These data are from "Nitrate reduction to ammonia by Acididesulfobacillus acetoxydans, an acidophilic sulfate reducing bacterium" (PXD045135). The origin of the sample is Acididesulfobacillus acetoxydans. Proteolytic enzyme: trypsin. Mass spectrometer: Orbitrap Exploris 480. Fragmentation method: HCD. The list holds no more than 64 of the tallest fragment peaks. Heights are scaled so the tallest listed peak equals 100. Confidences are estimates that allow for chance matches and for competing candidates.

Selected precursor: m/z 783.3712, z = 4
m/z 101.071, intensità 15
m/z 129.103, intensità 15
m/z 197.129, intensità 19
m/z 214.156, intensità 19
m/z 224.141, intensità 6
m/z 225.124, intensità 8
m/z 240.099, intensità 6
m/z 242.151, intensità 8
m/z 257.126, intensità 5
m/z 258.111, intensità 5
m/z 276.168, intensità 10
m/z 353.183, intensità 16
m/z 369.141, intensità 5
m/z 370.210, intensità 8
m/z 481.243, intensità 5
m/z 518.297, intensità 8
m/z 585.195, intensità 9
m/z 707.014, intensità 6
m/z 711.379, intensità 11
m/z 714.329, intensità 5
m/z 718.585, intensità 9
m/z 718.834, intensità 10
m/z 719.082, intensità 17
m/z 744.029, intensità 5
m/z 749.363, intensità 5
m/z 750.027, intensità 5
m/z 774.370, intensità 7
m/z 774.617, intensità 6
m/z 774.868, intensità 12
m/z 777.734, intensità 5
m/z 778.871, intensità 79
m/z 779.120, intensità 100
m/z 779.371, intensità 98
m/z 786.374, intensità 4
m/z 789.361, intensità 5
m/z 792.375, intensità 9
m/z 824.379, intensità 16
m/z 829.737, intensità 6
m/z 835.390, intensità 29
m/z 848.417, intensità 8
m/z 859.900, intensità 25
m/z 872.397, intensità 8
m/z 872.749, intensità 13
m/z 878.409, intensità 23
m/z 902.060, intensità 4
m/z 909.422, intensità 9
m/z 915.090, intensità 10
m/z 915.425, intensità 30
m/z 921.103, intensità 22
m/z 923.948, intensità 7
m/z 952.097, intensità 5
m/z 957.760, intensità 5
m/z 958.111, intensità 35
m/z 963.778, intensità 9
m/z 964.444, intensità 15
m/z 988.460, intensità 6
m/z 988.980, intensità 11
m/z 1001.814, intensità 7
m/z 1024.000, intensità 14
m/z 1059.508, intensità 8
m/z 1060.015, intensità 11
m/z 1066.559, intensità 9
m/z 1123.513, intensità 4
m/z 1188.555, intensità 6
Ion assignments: [(276.17, "y2 +TR"), (518.30, "y4 +LE"), (848.42, "y8"), (824.38, "y15++"), (859.90, "y16++ +A"), (923.95, "y17++ +K"), (988.46, "y18++ +E"), (1024.00, "y19++ +A"), (1059.51, "y20++ +A"), (749.36, "y21+++ +Q"), (792.38, "y22+++ +E"), (835.39, "y23+++ +E"), (878.41, "y24+++ +E"), (921.10, "y25+++ +Q"), (963.78, "y26+++ +Q"), (242.15, "b2 +QL"), (370.21, "b3 +Q"), (909.42, "b25+++"), (774.37, "y7-NH3"), (915.43, "y17-NH3++"), (224.14, "b2-H2O"), (225.12, "b2-NH3"), (353.18, "b3-NH3"), (481.24, "b4-NH3"), (101.07, "a1"), (214.16, "a2"), (778.87, "precursor-H2O++++"), (779.12, "precursor-NH3++++"), (240.10, "internal QE-H2O"), (257.13, "internal QQ"), (258.11, "internal QE"), (779.37, "precursor-NH3++++ 13C"), (1060.02, "y20++ 13C")]
Best hit: QLQQEEEQAAEKAAAEREQDGTGDLETR, 0.99
Share of listed intensity explained: 69%
Bond coverage: 16 of 27
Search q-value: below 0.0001
From protein: AMP-dependent synthetase/ligase (DEACI_1579, A0A8S0WP26)
Position in protein: 568-595
Organism: Acididesulfobacillus acetoxydans
Observed mass: 3129.456 Da